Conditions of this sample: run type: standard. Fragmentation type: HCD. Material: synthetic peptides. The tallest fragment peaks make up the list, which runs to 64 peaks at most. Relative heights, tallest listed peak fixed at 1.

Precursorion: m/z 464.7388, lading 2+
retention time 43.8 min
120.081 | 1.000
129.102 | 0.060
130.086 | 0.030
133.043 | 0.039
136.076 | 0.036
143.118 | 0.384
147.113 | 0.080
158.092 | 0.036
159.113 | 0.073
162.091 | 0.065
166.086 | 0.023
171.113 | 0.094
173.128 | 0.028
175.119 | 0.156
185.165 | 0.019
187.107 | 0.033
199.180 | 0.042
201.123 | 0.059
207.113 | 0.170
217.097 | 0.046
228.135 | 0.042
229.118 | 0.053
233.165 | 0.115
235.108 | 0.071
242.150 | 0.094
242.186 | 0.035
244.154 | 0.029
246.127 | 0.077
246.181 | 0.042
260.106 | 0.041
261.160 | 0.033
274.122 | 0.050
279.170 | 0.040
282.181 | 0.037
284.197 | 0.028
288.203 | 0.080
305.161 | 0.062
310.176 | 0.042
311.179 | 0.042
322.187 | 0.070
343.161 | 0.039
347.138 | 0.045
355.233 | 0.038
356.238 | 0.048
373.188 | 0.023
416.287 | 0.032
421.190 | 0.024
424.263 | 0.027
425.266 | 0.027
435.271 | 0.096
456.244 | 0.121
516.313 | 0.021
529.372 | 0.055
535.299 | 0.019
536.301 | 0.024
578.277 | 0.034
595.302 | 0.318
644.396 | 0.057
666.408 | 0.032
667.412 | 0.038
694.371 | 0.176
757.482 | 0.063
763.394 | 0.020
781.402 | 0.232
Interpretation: FSVC(cam)LFR
Confidence in the match: 0.99
Molecular formula: C43H65N11O10S
Precursor mass error: -0.7 ppm
Share of listed intensity explained: 59%
Backbone bonds with an ion: 6 of 6
Stretches of unproven order: none
Peak annotations: {"120.081": "Imm-F", "133.043": "Imm-C(cam)", "158.092": "y1-NH3", "159.113": "int(SV-CO)", "175.119": "y1", "187.107": "int(SV)", "207.113": "a2", "217.097": "b2-H2O", "233.165": "int(LF-CO)", "235.108": "b2", "246.127": "int(C(cam)L-CO)", "260.106": "int(VC(cam))", "261.160": "int(LF)", "274.122": "int(C(cam)L)", "305.161": "y2-NH3", "322.187": "y2", "347.138": "int(SVC(cam))", "373.188": "int(VC(cam)L)", "421.190": "int(C(cam)LF)", "435.271": "y3", "578.277": "y4-NH3", "595.302": "y4", "694.371": "y5", "763.394": "y6-H2O", "781.402": "y6"}